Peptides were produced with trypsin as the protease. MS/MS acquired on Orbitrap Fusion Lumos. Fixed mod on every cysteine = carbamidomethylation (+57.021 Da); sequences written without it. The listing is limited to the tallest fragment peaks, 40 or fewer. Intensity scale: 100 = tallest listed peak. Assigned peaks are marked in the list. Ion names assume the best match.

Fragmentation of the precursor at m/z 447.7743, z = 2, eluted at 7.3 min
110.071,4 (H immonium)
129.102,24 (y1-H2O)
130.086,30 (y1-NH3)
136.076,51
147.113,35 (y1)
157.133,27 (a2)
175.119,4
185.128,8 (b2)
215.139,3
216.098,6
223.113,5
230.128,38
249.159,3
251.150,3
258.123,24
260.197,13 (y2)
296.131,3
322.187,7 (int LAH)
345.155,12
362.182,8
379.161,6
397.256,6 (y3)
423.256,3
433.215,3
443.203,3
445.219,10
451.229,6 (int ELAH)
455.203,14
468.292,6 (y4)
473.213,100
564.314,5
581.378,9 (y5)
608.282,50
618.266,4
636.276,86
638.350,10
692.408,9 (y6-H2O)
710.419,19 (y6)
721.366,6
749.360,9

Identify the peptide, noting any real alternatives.
ALELAHLK [99%]

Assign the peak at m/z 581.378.
The identity of the m/z 581.378 peak is y5: the last 5 residues (LAHLK), charge 1+.